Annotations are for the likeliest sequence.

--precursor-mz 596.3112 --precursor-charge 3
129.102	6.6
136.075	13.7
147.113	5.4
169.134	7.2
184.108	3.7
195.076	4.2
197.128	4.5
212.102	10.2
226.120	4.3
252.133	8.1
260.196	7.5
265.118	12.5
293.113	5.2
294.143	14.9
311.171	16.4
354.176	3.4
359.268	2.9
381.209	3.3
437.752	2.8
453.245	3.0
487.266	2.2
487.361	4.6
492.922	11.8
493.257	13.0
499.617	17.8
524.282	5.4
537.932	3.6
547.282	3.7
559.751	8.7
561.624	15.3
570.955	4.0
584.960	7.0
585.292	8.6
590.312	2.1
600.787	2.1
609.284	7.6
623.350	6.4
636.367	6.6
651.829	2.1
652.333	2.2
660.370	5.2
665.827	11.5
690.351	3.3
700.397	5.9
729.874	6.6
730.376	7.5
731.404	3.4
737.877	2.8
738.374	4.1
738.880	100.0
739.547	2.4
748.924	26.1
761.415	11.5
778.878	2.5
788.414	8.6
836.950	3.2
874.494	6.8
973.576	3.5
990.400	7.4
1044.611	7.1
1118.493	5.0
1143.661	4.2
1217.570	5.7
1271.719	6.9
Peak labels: 147.113 -> y1 +K, 260.196 -> y2 +L, 359.268 -> y3 +V, 487.361 -> y4 +K, 690.351 -> y11^2, 738.880 -> y12^2 +P, 492.922 -> y12^3, 788.414 -> y13^2 +V, 836.950 -> y14^2 +P, 212.102 -> b2 +NP, 311.171 -> b3 +V, 129.102 -> y1-H2O, 729.874 -> y12-H2O^2, 730.376 -> y12-NH3^2, 195.076 -> b2-NH3, 294.143 -> b3-NH3, 184.108 -> a2, 590.312 -> parent-H2O^3, 493.257 -> y12^3+i
Assignment: NPVPMTREEMDKVLK
Assignment confidence: confident, 99%
Share of listed intensity explained: 44%
Cleavages seen: 8 of 14
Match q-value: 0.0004
Species: Eubacterium maltosivorans
Observed mass: 1785.912 Da
Apparently also in the isolation window: YEPQGAVAVITIDREK, 3+, precursor 596.99. Ions: 293.113 -> b2, 547.282 -> y4, 660.370 -> y5, 761.415 -> y6, 874.494 -> y7

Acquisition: Sample source (organism): Eubacterium maltosivorans. Sample details: material: cells; medium: basal medium with 2.5 g/L peptone and 2.5 g/L yeast extract; treatment: betaine; dose: 20 mM; time: late exponential phase. The digestion used trypsin. Measured on Orbitrap Exploris 480 (HCD).